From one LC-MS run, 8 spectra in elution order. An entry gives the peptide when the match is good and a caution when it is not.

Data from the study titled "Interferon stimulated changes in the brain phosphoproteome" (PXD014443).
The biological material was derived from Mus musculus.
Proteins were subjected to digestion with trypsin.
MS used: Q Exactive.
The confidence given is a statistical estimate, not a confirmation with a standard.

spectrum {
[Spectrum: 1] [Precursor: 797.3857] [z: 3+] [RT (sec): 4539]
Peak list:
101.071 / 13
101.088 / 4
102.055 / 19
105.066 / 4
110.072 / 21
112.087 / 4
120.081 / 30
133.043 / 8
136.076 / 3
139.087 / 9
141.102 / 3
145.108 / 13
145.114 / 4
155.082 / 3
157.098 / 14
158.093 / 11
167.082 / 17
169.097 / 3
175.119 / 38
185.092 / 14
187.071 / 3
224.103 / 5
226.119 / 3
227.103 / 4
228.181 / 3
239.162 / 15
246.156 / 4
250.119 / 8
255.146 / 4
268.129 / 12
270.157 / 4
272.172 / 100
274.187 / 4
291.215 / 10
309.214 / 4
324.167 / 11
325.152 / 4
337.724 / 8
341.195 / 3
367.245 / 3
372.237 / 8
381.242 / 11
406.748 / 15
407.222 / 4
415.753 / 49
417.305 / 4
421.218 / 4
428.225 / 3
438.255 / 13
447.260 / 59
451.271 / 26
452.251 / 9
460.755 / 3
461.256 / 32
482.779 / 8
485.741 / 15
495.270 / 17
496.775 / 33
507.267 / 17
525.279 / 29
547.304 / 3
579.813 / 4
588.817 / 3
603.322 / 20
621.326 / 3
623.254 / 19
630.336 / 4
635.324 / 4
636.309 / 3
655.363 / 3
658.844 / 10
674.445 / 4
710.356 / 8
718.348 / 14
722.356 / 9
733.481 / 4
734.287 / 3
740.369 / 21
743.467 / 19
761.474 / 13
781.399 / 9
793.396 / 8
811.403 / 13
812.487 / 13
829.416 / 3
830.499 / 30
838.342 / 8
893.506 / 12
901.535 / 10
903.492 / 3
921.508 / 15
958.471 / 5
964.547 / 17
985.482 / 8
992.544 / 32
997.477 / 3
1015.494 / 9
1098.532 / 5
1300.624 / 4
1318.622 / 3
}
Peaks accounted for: {"101.071": "Imm-Q", "112.087": "Imm-R-NH3", "120.081": "Imm-F", "133.043": "Imm-C(cam)", "141.102": "AP-CO internal", "145.108": "tag ion", "157.098": "PS-CO internal", "158.093": "y1-NH3", "167.082": "PS-H2O internal", "169.097": "AP internal", "175.119": "y1", "185.092": "PS internal", "226.119": "QP internal", "255.146": "y2-NH3", "272.172": "y2", "309.214": "b3++", "337.724": "b4++", "341.195": "y3-H3PO4", "372.237": "b5-H2O++", "381.242": "b5++", "417.305": "b1", "428.225": "y4-H3PO4", "452.251": "b6-H2O++", "461.256": "b6++", "496.775": "b7++", "525.279": "y5-H3PO4", "579.813": "b9-H2O++", "588.817": "b9++", "623.254": "y5", "630.336": "b10-H2O++", "658.844": "b11-H2O++", "674.445": "b4", "733.481": "a5", "734.287": "y6-NH3", "740.369": "y7-H3PO4", "743.467": "b5-H2O", "761.474": "b5", "811.403": "y8-H3PO4", "838.342": "y7", "893.506": "a6", "903.492": "b6-H2O", "921.508": "b6", "958.471": "y9-H3PO4", "964.547": "a7", "992.544": "b7", "1015.494": "y10-H3PO4", "1300.624": "y13-H3PO4"}
Ranked matches:
* [iTRAQ4plex]-K[iTRAQ4plex]LSGSC[Carbamidomethyl]APSTGFASQPSS[Phospho]PR 95%
Elemental formula: C92[13C]6H161N28[15N]2O35PS; Precursor error: +0.5 ppm; Backbone bonds with an ion: 11 of 19; Protein match: DNA helicase B (Helb, Q6NVF4); Protein positions: 929-948; Neutral mass: 2389.135 Da

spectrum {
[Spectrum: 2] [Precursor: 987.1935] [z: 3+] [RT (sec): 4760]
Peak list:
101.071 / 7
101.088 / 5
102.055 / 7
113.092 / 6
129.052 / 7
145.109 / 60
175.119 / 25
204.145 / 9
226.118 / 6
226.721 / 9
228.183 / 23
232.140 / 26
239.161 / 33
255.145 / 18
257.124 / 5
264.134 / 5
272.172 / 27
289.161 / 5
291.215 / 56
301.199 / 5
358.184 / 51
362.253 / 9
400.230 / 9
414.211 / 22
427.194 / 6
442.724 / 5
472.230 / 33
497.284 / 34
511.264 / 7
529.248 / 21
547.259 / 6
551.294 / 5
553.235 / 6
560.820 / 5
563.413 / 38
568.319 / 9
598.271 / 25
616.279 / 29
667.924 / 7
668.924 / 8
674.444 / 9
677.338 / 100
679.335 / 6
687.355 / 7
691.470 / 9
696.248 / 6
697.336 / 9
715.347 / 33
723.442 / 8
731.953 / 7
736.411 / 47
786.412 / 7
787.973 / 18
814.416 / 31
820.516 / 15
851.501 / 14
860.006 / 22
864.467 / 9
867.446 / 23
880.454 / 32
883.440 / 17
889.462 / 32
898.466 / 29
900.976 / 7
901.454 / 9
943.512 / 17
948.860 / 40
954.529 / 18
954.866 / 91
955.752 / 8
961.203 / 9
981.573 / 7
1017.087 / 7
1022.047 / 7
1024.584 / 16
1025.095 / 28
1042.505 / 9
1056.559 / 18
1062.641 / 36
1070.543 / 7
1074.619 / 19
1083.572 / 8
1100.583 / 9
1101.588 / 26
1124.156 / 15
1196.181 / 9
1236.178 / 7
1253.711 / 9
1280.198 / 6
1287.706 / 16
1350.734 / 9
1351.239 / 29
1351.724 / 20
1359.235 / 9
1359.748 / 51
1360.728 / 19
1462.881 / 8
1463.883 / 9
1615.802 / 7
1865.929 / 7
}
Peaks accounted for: {"101.071": "Imm-Q", "102.055": "Imm-E", "145.109": "tag ion", "204.145": "a1", "232.140": "b1", "289.161": "b2", "291.215": "y1", "358.184": "b3-H3PO4", "472.230": "b4-H3PO4", "529.248": "b5-H3PO4", "563.413": "y2", "616.279": "b6-H3PO4", "667.924": "y7++", "674.444": "y3-NH3", "691.470": "y3", "696.248": "b6-H2O", "715.347": "b7-H3PO4", "723.442": "y8-NH3++", "731.953": "y8++", "814.416": "b8-H3PO4", "820.516": "y4", "851.501": "y10-NH3++", "860.006": "y10++", "901.454": "b9-H3PO4", "954.529": "prec-H3PO4+++", "1024.584": "y13++", "1062.641": "y6", "1070.543": "b17++", "1462.881": "y8", "1463.883": "y8 isotope"}
Ranked matches:
* [iTRAQ4plex]-SGS[Phospho]NGSVVSLEQQQK[iTRAQ4plex]IEEQK[iTRAQ4plex]K[iTRAQ4plex] 95%
Elemental formula: C111[13C]12H212N33[15N]4O44P; Precursor error: +2.6 ppm; Backbone bonds with an ion: 11 of 20; Protein match: Kinesin-like protein KIF7 (Kif7, B7ZNG0); Protein positions: 898-918; Neutral mass: 2958.559 Da

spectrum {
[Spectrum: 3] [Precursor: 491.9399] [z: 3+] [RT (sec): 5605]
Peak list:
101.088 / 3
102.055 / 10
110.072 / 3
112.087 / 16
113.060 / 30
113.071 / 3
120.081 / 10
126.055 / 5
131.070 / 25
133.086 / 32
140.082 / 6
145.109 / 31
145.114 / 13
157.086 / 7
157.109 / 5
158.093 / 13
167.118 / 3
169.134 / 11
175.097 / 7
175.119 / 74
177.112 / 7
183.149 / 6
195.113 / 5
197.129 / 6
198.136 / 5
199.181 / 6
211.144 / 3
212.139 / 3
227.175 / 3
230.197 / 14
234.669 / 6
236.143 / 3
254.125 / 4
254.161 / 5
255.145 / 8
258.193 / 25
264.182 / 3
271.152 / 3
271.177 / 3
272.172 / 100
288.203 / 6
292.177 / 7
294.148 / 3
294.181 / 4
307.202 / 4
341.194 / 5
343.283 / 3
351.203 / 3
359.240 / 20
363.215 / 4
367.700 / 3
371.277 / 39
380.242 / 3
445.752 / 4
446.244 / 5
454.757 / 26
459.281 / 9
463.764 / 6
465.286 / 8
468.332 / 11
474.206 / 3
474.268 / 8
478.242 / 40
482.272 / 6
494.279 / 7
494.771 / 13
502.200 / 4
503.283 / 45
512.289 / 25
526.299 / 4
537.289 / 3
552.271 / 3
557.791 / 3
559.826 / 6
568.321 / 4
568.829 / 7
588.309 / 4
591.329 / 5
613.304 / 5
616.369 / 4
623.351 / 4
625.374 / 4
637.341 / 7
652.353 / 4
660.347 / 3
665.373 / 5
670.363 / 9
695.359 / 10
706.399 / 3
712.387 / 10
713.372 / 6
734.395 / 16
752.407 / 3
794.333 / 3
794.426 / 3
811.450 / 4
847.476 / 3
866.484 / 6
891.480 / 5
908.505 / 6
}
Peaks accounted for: {"112.087": "Imm-R-NH3", "145.109": "tag ion", "157.109": "y1-H2O", "158.093": "y1-NH3", "175.119": "y1", "230.197": "a1", "254.161": "y2-H2O", "255.145": "y2-NH3", "258.193": "b1", "272.172": "y2", "294.181": "PPV internal", "341.194": "y3-H3PO4", "343.283": "a2", "351.203": "PPVG internal", "371.277": "b2", "454.757": "y9-H3PO4++", "459.281": "prec-H3PO4+++", "468.332": "b3", "503.283": "y10-H3PO4++", "552.271": "y10++", "559.826": "y11-H3PO4++", "568.321": "PVGTGR internal", "712.387": "y7-H3PO4", "811.450": "y8-H3PO4", "908.505": "y9-H3PO4"}
Ranked matches:
* [iTRAQ4plex]-LLPPVGTGRS[Phospho]PR 98%
Elemental formula: C59[13C]3H109N19[15N]O19P; Precursor error: -0.5 ppm; Backbone bonds with an ion: 5 of 11; Protein match: Uridine-cytidine kinase-like 1 (Uckl1, Q91YL3); Protein positions: 47-58; Neutral mass: 1472.798 Da

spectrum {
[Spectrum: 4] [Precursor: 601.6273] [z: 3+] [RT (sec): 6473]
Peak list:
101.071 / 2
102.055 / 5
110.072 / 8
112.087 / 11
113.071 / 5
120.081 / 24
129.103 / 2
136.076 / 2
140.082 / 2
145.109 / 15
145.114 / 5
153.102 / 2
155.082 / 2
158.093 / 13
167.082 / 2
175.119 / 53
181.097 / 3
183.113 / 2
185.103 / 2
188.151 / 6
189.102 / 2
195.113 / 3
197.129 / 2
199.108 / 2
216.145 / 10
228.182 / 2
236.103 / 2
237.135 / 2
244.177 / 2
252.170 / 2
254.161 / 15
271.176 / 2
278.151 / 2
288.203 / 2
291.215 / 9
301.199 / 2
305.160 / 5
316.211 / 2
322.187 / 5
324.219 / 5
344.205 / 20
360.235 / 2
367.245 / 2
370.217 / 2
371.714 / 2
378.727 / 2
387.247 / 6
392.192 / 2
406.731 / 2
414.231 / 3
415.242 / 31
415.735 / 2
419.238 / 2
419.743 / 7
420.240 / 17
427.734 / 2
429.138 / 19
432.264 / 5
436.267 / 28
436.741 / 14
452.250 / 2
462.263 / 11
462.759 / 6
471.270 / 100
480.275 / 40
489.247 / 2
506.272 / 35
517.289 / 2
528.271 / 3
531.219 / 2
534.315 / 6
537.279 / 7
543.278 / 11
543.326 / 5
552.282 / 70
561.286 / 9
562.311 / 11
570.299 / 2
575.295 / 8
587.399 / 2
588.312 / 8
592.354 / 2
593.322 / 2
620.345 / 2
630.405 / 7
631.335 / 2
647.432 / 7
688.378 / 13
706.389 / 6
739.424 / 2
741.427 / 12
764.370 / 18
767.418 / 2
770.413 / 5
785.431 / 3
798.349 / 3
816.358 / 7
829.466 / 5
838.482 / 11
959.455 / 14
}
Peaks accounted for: {"101.071": "Imm-Q", "112.087": "Imm-R-NH3", "120.081": "Imm-F", "145.109": "tag ion", "158.093": "y1-NH3", "175.119": "y1", "188.151": "a1", "216.145": "b1", "254.161": "PR internal", "305.160": "y2-NH3", "316.211": "a2", "322.187": "y2", "344.205": "b2", "367.245": "PRL internal", "387.247": "a3", "392.192": "y3-NH3", "415.242": "b3", "471.270": "y8-H3PO4++", "489.247": "y4-NH3", "506.272": "y4", "534.315": "a4", "562.311": "b4", "575.295": "y5-H3PO4", "631.335": "b5-H2O", "688.378": "y6-H3PO4", "764.370": "b6"}
Ranked matches:
* [iTRAQ4plex]-AQAFSDPRLS[Phospho]PSFR 95%
Elemental formula: C74[13C]3H120N22[15N]O25P; Precursor error: -1.9 ppm; Backbone bonds with an ion: 8 of 13; Protein match: Phosphatidylinositol 4,5-bisphosphate 5-phosphatase A (Inpp5j, P59644); Protein positions: 270-283; Neutral mass: 1801.860 Da

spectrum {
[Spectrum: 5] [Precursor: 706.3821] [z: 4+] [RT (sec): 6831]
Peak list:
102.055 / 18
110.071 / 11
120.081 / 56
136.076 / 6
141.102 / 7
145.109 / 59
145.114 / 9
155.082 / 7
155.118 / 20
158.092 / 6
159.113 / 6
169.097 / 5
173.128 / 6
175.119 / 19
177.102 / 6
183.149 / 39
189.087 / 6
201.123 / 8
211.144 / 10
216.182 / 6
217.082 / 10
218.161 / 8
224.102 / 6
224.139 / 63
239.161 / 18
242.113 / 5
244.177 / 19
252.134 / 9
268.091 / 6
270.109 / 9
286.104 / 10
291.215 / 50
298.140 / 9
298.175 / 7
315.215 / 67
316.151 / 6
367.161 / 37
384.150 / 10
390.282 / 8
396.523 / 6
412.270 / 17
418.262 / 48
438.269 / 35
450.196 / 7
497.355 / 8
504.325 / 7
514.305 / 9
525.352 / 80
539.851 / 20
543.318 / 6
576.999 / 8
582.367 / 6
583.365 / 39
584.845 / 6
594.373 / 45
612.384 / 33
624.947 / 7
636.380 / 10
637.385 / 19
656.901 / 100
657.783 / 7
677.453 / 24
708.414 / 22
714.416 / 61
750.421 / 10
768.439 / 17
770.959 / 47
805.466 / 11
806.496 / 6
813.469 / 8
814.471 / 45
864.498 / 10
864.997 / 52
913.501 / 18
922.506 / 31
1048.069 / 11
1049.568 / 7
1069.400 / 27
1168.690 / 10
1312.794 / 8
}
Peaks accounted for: {"102.055": "Imm-E", "120.081": "Imm-F", "141.102": "AP-CO internal", "145.109": "tag ion", "169.097": "AP internal", "173.128": "LS-CO internal", "183.149": "PL-CO internal", "189.087": "TS internal", "201.123": "LS internal", "211.144": "PL internal", "216.182": "a1", "217.082": "DT internal", "244.177": "b1", "291.215": "y1", "298.140": "SLD-H2O internal", "298.175": "PLS internal", "315.215": "b2", "316.151": "SLD internal", "412.270": "b3", "438.269": "y7+++", "497.355": "a4", "514.305": "y9+++", "525.352": "b4", "539.851": "y5++", "543.318": "y10+++", "576.999": "y11+++", "583.365": "y6++", "594.373": "b5-H2O", "612.384": "b5", "656.901": "y7++", "677.453": "y3", "714.416": "y8++", "768.439": "b7-H3PO4", "770.959": "y9++", "805.466": "y10-H2O++", "806.496": "y4", "814.471": "y10++", "864.997": "y11++", "913.501": "y12-H2O++", "922.506": "y12++", "1312.794": "y7"}
Ranked matches:
* [iTRAQ4plex]-VAPLSSS[Phospho]LDTSLDFSK[iTRAQ4plex]ENK[iTRAQ4plex]K[iTRAQ4plex] 55%
* [iTRAQ4plex]-VAPLSS[Phospho]SLDTSLDFSK[iTRAQ4plex]ENK[iTRAQ4plex]K[iTRAQ4plex] 40%
Too few site-determining ions to place the modification firmly.
Protein match: UV radiation resistance-associated protein (Uvrag, Q8K245); Protein positions: 543-562; Neutral mass: 2821.499 Da

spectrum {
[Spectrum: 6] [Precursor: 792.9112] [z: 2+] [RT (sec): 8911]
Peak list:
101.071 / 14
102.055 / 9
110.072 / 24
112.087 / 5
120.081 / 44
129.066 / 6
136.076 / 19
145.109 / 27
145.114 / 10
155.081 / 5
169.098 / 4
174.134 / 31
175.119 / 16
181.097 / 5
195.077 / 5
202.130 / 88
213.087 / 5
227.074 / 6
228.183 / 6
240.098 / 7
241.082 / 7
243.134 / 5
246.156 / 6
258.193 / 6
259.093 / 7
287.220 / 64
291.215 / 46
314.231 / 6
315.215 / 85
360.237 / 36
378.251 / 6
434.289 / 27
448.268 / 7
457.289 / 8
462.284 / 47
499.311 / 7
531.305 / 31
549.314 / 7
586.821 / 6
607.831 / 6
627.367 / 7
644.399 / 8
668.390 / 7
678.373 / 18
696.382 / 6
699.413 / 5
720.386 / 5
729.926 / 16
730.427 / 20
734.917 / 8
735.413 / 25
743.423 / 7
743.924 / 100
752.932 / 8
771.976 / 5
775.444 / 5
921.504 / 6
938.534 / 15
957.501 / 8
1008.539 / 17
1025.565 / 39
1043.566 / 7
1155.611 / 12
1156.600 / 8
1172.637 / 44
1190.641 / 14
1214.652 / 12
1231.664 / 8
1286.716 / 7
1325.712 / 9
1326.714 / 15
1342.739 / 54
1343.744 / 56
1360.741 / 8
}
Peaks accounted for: {"101.071": "Imm-Q", "112.087": "Imm-R-NH3", "120.081": "Imm-F", "145.109": "tag ion", "174.134": "a1", "202.130": "b1", "287.220": "a2", "291.215": "y1", "315.215": "b2", "360.237": "y2-H3PO4", "434.289": "a3", "462.284": "b3", "531.305": "b4-H2O", "549.314": "b4", "586.821": "y8-H3PO4++", "644.399": "y4-H3PO4", "668.390": "a5", "678.373": "b5-H2O", "696.382": "b5", "743.924": "prec-H3PO4++", "938.534": "y6-H3PO4", "1025.565": "y7-H3PO4", "1172.637": "y8-H3PO4"}
Ranked matches:
* [iTRAQ4plex]-GIFSFFQRS[Phospho]K[iTRAQ4plex] 99%
Elemental formula: C66[13C]6H110N17[15N]2O19P; Precursor error: -1.7 ppm; Backbone bonds with an ion: 6 of 9; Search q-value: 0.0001; Protein match: Cordon-bleu protein-like 1 (Cobll1, Q3UMF0); Protein positions: 283-292; Neutral mass: 1583.808 Da

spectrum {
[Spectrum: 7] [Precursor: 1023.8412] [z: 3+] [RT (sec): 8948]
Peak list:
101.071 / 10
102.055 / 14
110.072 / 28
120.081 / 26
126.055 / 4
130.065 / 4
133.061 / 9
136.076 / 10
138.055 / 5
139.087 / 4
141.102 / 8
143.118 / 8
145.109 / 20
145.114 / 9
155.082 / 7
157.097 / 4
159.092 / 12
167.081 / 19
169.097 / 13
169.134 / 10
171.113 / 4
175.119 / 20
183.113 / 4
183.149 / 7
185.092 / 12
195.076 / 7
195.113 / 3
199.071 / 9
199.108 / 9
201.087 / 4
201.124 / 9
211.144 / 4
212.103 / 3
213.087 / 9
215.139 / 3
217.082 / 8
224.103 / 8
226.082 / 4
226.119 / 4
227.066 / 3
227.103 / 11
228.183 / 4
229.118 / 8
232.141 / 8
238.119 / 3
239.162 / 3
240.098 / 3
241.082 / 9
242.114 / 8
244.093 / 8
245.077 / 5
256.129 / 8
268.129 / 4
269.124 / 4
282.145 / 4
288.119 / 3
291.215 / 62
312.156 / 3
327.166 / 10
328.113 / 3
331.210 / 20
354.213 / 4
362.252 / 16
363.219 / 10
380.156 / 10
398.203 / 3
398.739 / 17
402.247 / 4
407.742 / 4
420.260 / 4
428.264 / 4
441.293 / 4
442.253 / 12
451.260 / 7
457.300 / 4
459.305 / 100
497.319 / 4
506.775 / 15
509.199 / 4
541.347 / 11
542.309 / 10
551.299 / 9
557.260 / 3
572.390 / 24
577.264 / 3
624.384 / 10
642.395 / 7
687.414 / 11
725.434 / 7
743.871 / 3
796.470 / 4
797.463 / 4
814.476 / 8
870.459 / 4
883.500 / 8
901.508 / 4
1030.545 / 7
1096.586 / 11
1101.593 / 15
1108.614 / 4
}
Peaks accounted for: {"101.071": "Imm-Q", "102.055": "Imm-E", "145.109": "tag ion", "232.141": "b1", "288.119": "ASE internal", "291.215": "y1", "331.210": "b2", "362.252": "y2", "428.264": "b3", "441.293": "y3-H2O", "459.305": "y3", "541.347": "b4", "572.390": "y4", "624.384": "b5-H2O", "642.395": "b5", "687.414": "y5", "725.434": "b6-H2O", "796.470": "b7-H2O", "814.476": "b7", "883.500": "b8-H2O", "901.508": "b8", "1030.545": "b9", "1101.593": "b10"}
Ranked matches:
* [iTRAQ4plex]-SVPLTTASEAVEVTLSDS[Phospho]GGQEDLPAK[iTRAQ4plex] 40%
* [iTRAQ4plex]-SVPLTTASEAVEVTLS[Phospho]DSGGQEDLPAK[iTRAQ4plex] 35%
* [iTRAQ4plex]-SVPLTTASEAVEVT[Phospho]LSDSGGQEDLPAK[iTRAQ4plex] 25%
Too few site-determining ions to place the modification firmly.
Protein match: Transforming acidic coiled-coil-containing protein 2 (Tacc2, Q9JJG0); Protein positions: 426-452; Neutral mass: 3068.502 Da

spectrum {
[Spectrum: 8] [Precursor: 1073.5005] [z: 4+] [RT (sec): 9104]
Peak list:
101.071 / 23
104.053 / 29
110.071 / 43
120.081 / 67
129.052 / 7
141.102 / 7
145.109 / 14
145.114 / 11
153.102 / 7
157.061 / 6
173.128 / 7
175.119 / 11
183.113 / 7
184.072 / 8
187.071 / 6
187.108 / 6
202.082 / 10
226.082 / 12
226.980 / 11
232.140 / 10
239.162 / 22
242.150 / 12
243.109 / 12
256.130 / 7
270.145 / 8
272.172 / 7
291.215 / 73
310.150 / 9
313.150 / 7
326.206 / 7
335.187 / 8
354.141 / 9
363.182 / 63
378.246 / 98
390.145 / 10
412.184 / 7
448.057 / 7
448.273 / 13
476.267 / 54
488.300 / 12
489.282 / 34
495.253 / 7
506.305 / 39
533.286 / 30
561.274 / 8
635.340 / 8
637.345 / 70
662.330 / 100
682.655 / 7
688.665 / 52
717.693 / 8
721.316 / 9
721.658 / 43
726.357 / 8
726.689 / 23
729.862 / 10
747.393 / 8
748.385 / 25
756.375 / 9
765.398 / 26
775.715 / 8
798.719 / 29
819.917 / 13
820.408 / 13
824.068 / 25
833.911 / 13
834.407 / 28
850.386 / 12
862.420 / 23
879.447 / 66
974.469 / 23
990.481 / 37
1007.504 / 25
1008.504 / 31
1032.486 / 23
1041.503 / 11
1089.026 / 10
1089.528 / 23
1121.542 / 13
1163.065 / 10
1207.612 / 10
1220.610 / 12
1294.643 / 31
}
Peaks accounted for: {"101.071": "Imm-Q", "104.053": "Imm-M", "110.071": "Imm-H", "120.081": "Imm-F", "145.109": "tag ion", "184.072": "NS-H2O internal", "187.071": "GE internal", "187.108": "SV internal", "202.082": "NS internal", "232.140": "b1", "242.150": "IQ internal", "243.109": "QN internal", "291.215": "y1", "310.150": "HTA internal", "313.150": "PTN internal", "335.187": "a2", "363.182": "b2", "378.246": "y2", "390.145": "SGMN internal", "448.273": "a3", "476.267": "b3", "488.300": "y3-H2O", "489.282": "y3-NH3", "495.253": "y7-H2O++", "506.305": "y3", "533.286": "b4", "637.345": "y4", "662.330": "b5", "721.316": "b19+++", "729.862": "b12++", "747.393": "y5-H2O", "756.375": "b13-H2O++", "765.398": "y5", "833.911": "b14++", "862.420": "y6-NH3", "879.447": "y6", "974.469": "b8", "990.481": "y7-NH3", "1007.504": "y7", "1008.504": "y7 isotope", "1032.486": "b19-H3PO4++", "1089.026": "b20-H3PO4++", "1089.528": "b20-H3PO4++ isotope", "1121.542": "b9", "1207.612": "y9", "1220.610": "b10", "1294.643": "y10"}
Ranked matches:
* [iTRAQ4plex]-SMIGEPTNFVHTAHVGS[Phospho]GDLFSGMNSVSSIQNQMQSK[iTRAQ4plex] 70%
* [iTRAQ4plex]-SMIGEPTNFVHTAHVGSGDLFS[Phospho]GMNSVSSIQNQMQSK[iTRAQ4plex] 10%
* [iTRAQ4plex]-SMIGEPTNFVHTAHVGSGDLFSGMNS[Phospho]VSSIQNQMQSK[iTRAQ4plex] 10%
* [iTRAQ4plex]-SMIGEPTNFVHT[Phospho]AHVGSGDLFSGMNSVSSIQNQMQSK[iTRAQ4plex] 5%
Too few site-determining ions to place the modification firmly.
Protein match: CDC42 small effector protein 2 (Cdc42se2, Q8BGH7); Protein positions: 27-63; Neutral mass: 4289.973 Da